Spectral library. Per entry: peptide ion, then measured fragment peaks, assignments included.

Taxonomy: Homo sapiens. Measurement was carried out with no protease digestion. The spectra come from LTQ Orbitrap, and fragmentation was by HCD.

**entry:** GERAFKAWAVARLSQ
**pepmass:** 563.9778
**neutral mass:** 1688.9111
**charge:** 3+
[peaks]
120.081 <9> F immonium
129.102 <31>
130.050 <5> y1-17
130.065 <10>
132.081 <7>
136.075 <6>
143.118 <3>
147.076 <7> y1
155.118 <3>
158.096 <3>
159.076 <3> a2
159.091 <44> W immonium
170.060 <9>
187.086 <7>
230.128 <12> internal-AW-28
234.108 <5> y2
241.096 <3>
247.143 <3>
258.123 <15> internal-AW
267.144 <3>
329.160 <3> internal-AWA
343.171 <6> b3
345.189 <3> b6^2
366.711 <6>
371.702 <27> b7-18^2
376.186 <3>
380.708 <24> b7^2
397.182 <3> b4-17
414.209 <5> b4
429.731 <4>
448.581 <3>
451.237 <5>
451.753 <5>
457.249 <7> y8-17^2
459.750 <37>
465.235 <3> b8-17^2
473.747 <9> b8^2
486.754 <3>
487.269 <3>
495.269 <13>
503.293 <6> y4
509.265 <9> b9^2
533.282 <12> a5
544.804 <5>
558.303 <4> precursor-17^3
561.277 <23> b5
574.330 <43> y5
578.304 <20>
616.378 <4>
656.375 <3> y6-17
672.370 <4> b12^2
673.399 <71> y6
689.372 <36> b6
706.399 <3>
727.411 <5> y7-17
732.415 <14> a7
742.399 <11> b7-18
744.436 <100> y7
749.424 <3>
760.409 <29> b7
772.428 <4> b14^2
831.447 <5>
930.515 <27> y8
1001.552 <9> y9
END
Conf.: 99%

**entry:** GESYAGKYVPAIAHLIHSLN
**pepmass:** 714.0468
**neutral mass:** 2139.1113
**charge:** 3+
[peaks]
110.071 <60> H immonium
115.086 <9>
116.070 <8>
120.080 <57>
126.091 <10>
129.102 <100>
130.065 <12>
133.060 <19> y1
136.075 <72> Y immonium
138.054 <9>
141.065 <8>
141.101 <9>
156.076 <10>
159.076 <19> a2
159.091 <20>
169.096 <13>
169.133 <14>
173.128 <18>
186.122 <9>
187.071 <20> b2
201.123 <8>
215.138 <13>
217.117 <10>
223.107 <8>
225.122 <14>
229.153 <12>
243.133 <12>
251.149 <8>
274.102 <14> b3
421.228 <8>
470.235 <11> y4
593.840 <8>
603.361 <8> internal-PAIAHL
631.311 <23>
668.321 <31>
682.344 <11>
686.367 <11>
688.349 <9>
696.274 <31>
716.443 <16>
722.860 <16> b14^2
750.367 <9>
750.868 <24>
779.403 <14> b15^2
806.913 <14>
807.415 <25>
835.944 <15> b16^2
841.449 <15>
853.498 <10>
856.384 <20> b8
883.943 <8>
891.965 <19>
892.463 <27>
904.488 <16> y8
948.495 <9>
949.003 <40>
955.447 <22> b9
963.207 <8>
980.566 <8>
1031.557 <8>
1058.553 <8>
1168.649 <7> y11-17
1185.667 <12> y11
1307.660 <12> b13
END
Conf.: 99%

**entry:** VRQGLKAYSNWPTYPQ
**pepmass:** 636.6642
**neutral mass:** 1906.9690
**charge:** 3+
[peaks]
110.071 <4>
115.086 <2>
116.070 <2>
120.080 <4> b2-17^2
129.102 <16>
130.050 <6> y1-17
130.065 <6>
130.086 <3>
136.075 <24> Y immonium
147.076 <25> y1
157.097 <2>
159.091 <14> W immonium
159.112 <2>
170.059 <2>
171.112 <4> internal-GL
173.092 <2>
175.107 <3>
181.097 <6> internal-PT-18
185.091 <3>
187.107 <2>
199.107 <5> internal-PT
202.081 <2> internal-SN
203.102 <2>
216.133 <2>
226.118 <2> y2-18
227.102 <10> y2-17
239.149 <3> b2-17
244.128 <100> y2
245.112 <3>
256.176 <2> b2
273.133 <2>
344.160 <2>
407.191 <4> y3
526.343 <2> a5
554.339 <6> b5
559.307 <3> b10^2
571.365 <2>
618.327 <2>
629.837 <2>
630.343 <3>
634.831 <2>
638.351 <7>
643.835 <6> b11-17^2
652.348 <5> b11^2
682.434 <4> b6
686.873 <2>
697.371 <2>
711.869 <2>
729.389 <2>
733.878 <2>
737.401 <3>
739.888 <2>
742.392 <7> b13-18^2
751.398 <3> b13^2
753.470 <2> b7
810.416 <2>
810.920 <2>
818.930 <5>
824.421 <2> b14-17^2
832.921 <2> b14^2
916.535 <3> b8
1117.609 <4> b10
1275.690 <4> a11
1303.686 <3> b11
END
Conf.: 99%

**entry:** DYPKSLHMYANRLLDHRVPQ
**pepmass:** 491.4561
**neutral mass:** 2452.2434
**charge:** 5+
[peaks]
110.071 <21> H immonium
120.080 <7>
129.102 <37>
136.075 <39> Y immonium
146.060 <5>
147.076 <5> y1
173.128 <4>
188.070 <4>
191.081 <4>
206.080 <6>
225.097 <4>
226.154 <7> internal-PK
227.102 <4> y2-17
233.091 <7>
234.075 <5>
244.128 <15> y2
245.659 <4>
248.947 <10>
251.102 <100> a2
266.958 <60>
267.115 <4>
268.170 <4>
279.096 <4> b2
282.167 <9>
294.166 <4> internal-HR
309.689 <6>
338.181 <7> internal-SLH
379.083 <4>
420.992 <13>
458.997 <5>
459.247 <4>
466.276 <7> internal-KSLH
485.757 <4>
499.297 <5> y4
535.333 <5>
540.289 <5>
540.539 <4>
544.544 <9>
544.795 <8>
563.329 <6> internal-PKSLH
570.306 <4>
578.292 <4>
583.969 <11> y14^3
591.797 <9>
611.660 <6>
619.329 <7> y5-17
635.826 <3>
636.357 <27> y5
645.008 <3>
650.675 <6> y16^3
659.869 <12> y11^2
683.386 <5>
687.699 <6>
693.373 <10> y17^3
721.881 <4>
732.889 <8> y12-17^2
741.401 <24> y12^2
770.406 <4>
798.409 <7> y13-17^2
806.921 <19> y13^2
846.445 <11>
875.449 <6> y14^2
977.480 <8>
1114.546 <3>
END
Conf.: 99%